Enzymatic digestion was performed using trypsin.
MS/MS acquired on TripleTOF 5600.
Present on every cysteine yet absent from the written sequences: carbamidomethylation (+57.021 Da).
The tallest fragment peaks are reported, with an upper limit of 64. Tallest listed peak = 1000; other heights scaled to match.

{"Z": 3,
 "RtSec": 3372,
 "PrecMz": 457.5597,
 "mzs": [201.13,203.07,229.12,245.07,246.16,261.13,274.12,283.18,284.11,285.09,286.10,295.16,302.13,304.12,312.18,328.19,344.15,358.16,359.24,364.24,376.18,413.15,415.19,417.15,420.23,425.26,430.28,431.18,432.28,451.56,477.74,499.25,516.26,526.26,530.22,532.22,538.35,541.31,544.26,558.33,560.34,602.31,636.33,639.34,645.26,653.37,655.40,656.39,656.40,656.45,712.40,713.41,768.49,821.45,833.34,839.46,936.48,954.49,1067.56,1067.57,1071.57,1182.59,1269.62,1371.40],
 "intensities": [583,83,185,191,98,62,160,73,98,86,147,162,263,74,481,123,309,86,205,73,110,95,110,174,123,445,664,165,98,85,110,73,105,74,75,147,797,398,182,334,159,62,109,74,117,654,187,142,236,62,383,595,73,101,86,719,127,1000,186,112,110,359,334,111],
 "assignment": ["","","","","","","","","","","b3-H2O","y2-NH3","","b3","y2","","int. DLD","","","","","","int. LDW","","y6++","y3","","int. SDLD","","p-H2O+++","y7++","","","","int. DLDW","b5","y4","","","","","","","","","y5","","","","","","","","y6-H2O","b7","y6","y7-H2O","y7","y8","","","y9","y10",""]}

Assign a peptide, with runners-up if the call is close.
TSDLDWDLIHR
Conf.: confident

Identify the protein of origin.
Peroxisomal multifunctional enzyme type 2 (hsd17b4, A0A8C7SNU0), residues 111 to 121.

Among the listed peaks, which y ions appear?
y2, y3, y4, y5, y6, y7, y8, y9 and y10.

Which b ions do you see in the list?
b3, b5 and b7.